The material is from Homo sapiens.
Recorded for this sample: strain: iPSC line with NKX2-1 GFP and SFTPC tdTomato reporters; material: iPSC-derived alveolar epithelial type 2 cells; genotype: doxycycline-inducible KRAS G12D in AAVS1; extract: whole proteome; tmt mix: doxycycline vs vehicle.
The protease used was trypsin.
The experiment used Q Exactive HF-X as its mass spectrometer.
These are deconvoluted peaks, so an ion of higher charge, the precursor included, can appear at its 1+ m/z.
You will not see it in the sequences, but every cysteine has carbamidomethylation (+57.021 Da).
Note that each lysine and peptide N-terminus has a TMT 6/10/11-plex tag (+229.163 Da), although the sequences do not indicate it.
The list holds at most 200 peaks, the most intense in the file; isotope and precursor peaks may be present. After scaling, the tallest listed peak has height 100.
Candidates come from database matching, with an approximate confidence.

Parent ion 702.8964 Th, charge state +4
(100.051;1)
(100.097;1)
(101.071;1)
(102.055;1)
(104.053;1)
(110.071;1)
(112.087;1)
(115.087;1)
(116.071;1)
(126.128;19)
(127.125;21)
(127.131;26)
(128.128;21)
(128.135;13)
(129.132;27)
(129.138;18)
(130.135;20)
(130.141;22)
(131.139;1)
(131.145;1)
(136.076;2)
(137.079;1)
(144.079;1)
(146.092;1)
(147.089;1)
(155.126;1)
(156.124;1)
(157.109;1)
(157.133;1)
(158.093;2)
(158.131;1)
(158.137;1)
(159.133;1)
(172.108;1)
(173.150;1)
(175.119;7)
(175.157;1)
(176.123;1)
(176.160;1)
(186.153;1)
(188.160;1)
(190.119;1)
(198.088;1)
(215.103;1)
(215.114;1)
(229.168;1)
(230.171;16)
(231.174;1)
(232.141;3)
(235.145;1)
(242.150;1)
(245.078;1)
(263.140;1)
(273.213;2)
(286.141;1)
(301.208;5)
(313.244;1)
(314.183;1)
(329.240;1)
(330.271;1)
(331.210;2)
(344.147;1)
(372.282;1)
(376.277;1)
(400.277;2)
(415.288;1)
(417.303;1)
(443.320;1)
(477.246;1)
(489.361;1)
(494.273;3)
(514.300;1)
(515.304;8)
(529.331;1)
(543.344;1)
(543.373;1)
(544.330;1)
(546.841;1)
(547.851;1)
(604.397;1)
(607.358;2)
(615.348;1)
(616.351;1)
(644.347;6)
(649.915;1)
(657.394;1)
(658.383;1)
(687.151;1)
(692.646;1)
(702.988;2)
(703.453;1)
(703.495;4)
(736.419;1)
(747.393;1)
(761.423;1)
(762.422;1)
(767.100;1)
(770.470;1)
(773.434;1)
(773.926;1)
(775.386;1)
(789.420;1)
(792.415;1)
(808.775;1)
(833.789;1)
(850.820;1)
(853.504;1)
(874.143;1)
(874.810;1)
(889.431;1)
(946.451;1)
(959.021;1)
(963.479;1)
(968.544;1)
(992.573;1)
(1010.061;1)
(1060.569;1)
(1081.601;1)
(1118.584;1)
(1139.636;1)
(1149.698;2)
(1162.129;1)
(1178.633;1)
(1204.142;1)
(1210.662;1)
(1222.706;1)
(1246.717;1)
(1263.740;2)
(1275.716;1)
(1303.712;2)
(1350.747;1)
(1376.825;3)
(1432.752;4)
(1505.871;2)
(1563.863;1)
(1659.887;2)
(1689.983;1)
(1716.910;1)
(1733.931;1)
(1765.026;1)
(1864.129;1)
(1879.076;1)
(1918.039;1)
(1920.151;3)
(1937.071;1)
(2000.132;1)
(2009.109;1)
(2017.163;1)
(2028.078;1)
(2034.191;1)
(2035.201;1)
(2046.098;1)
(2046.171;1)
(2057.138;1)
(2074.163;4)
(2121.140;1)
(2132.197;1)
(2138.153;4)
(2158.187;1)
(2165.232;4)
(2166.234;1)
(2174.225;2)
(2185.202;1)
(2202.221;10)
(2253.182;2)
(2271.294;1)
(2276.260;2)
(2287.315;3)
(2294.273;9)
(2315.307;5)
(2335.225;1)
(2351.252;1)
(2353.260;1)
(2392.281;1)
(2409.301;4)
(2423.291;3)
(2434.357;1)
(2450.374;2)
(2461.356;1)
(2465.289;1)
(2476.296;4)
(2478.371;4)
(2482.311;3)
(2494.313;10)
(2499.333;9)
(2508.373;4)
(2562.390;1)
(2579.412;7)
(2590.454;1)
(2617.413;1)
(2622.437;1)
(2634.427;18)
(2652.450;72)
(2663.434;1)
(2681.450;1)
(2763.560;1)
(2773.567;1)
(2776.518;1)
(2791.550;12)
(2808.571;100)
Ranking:
  AVDEMNGKELNGKQIYVGR (near certain)
Mods: only the fixed ones
Calculated mass: 2807.5572 Da
Precursor error: -0.3 ppm
Backbone bonds with an ion: 18 of 18
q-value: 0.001
Order not shown by the fragments: none
Annotated peaks: 2808.571 prec | 129.132 reporter ion | 127.131 reporter ion | 130.141 reporter ion | 128.128 reporter ion | 127.125 reporter ion | 130.135 reporter ion | 126.128 reporter ion | 129.138 reporter ion | 230.171 tag ion | 128.135 reporter ion | 2202.221 b14 | 2294.273 y16 | 515.304 b3 | 175.119 y1 | 644.347 b4 | 301.208 b1 | 2315.307 b15 | 2508.373 y18 | 2409.301 y17 | 2478.371 b16 | 1432.752 b9 | 2165.232 y15 | 2074.163 b13 | 1376.825 y10 | 494.273 y4 | 1920.151 y13 | 232.141 y2 | 2287.315 a15 | 1149.698 y8 | 273.213 a1 | 2174.225 a14 | 1263.740 y9 | 1505.871 y11 | 400.277 b2 | 1303.712 b8 | 2276.260 y16-H2O | 1659.887 b11 | 136.076 immonium Y | 607.358 y5 | 158.093 y1-NH3 | 331.210 y3 | 2450.374 a16 | 112.087 immonium R-NH3 | 215.114 y2-NH3 | 2034.191 y14 | 775.386 b5 | 231.174 tag ion isotope | 2392.281 y17-NH3 | 104.053 immonium M | 131.139 reporter ion | 889.431 b6 | 372.282 a2 | 2617.413 b18-NH3 | 2035.201 y14 isotope | 131.145 reporter ion | 2185.202 b14-NH3 | 314.183 y3-NH3 | 946.451 b7 | 102.055 immonium E | 2057.138 b13-NH3 | 2046.171 a13 | 1246.717 y9-NH3 | 616.351 a4 | 1275.716 a8 | 2461.356 b16-NH3 | 529.331 int NGK | 157.109 y1-H2O | 1716.910 b12 | 2166.234 y15 isotope | 176.123 y1 isotope | 747.393 a5 | 546.841 y7++ | 344.147 int VDE | 657.394 int NGKQ | 101.071 immonium Q | 2017.163 y14-NH3 | 477.246 y4-NH3 | 544.330 int GKE | 543.344 int GKQ | 137.079 immonium Y isotope